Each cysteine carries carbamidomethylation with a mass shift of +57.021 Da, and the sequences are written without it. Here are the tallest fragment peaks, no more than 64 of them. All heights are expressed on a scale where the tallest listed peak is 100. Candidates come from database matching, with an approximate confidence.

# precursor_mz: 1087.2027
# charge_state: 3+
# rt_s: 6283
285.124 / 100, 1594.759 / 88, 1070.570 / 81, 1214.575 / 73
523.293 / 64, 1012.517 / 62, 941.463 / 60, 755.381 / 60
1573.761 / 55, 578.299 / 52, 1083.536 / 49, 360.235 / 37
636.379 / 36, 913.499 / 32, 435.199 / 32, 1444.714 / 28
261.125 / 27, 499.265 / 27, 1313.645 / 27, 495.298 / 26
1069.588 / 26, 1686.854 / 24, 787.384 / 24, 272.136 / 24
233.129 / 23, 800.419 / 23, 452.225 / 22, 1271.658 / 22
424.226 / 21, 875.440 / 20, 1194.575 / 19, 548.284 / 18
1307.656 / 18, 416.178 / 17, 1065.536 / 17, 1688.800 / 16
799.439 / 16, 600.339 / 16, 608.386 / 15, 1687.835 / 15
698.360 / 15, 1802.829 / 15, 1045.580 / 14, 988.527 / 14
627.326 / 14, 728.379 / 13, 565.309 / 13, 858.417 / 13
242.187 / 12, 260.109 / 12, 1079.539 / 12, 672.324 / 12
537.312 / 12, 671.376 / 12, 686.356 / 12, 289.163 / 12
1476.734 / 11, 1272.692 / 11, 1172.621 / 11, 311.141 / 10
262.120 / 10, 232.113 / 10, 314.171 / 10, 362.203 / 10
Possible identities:
* LKSDGVAEIVCVSVNDPYVMAAWGAQHNTK | secure, 99%
Chemical formula: C142H223N39O45S2
Mass error: +1.9 ppm
Bond coverage: 18 of 29
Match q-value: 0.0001
From protein: Peroxiredoxin-5 (732921, Q1HQ45)
Protein positions: 93-122
Taxon: Bombyx mori
Precursor neutral mass: 3258.586 Da
Stretches of unproven order: L1-K2, S3-V6, V10-V12, S13-V14, P17-Y18, N28-K30
Ions assigned: 362.203 -> y3; 499.265 -> y4; 627.326 -> y5; 698.360 -> y6; 755.381 -> y7; 941.463 -> y8; 1083.536 -> y10; 1214.575 -> y11; 1313.645 -> y12; 1573.761 -> y14; 787.384 -> y14^2; 1688.800 -> y15; 1802.829 -> y16; 242.187 -> b2; 600.339 -> b6; 671.376 -> b7; 800.419 -> b8; 913.499 -> b9; 1271.658 -> b12; 1686.854 -> b16; 1065.536 -> y10-H2O; 578.299 -> b11-NH3^2; 314.171 -> int. AEI; 416.178 -> int. SVND

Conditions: Sample species: Bombyx mori. Experimental condition: material: whole animal; time: egg, freshly laid (white); stage: egg. The peptides result from digestion with trypsin. The instrument in this experiment was Orbitrap Exploris 480; ions were fragmented by HCD.